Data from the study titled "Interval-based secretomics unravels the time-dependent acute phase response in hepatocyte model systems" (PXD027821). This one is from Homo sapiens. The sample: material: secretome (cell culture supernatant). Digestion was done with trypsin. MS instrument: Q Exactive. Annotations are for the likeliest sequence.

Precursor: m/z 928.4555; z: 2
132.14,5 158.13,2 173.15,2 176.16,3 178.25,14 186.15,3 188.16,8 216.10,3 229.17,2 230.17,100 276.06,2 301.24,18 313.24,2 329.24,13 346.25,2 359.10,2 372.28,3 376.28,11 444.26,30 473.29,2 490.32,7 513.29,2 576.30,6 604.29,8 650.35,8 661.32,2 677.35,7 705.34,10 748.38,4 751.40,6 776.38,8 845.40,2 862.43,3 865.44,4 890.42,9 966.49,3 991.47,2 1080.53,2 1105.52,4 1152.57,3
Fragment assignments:
m/z 376.28: y1 +K(tmt)
m/z 490.32: y2 +N
m/z 650.35: y3 +C(cam)
m/z 751.40: y4 +T
m/z 865.44: y5 +N
m/z 966.49: y6 +T
m/z 1080.53: y7 +N
m/z 329.24: b1 +(tmt)-V
m/z 444.26: b2 +D
m/z 604.29: b3 +C(cam)
m/z 705.34: b4 +T
m/z 776.38: b5 +A
m/z 890.42: b6 +N
m/z 991.47: b7 +T
m/z 1105.52: b8 +N
m/z 473.29: y2-NH3
m/z 301.24: a1
m/z 576.30: a3
m/z 677.35: a4
m/z 748.38: a5
m/z 862.43: a6
m/z 216.10: int. NT
m/z 276.06: int. DC(cam)
m/z 230.17: tag ion
Call: (tmt)-VDC(cam)TANTNTC(cam)NK(tmt) (prob. 99%)
PTMs: a TMT 6/10/11-plex tag on the N-terminus, carbamidomethylation on C3, carbamidomethylation on C10 and a TMT 6/10/11-plex tag on K12 | Precursor mass error: -0.3 ppm | Share of listed intensity explained: 82% | Bonds covered: 11 of 11 | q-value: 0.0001 | From protein: Protein disulfide-isomerase A3 (PDIA3, P30101) | Precursor neutral mass: 1854.896 Da | Order not fixed by the main ion series: none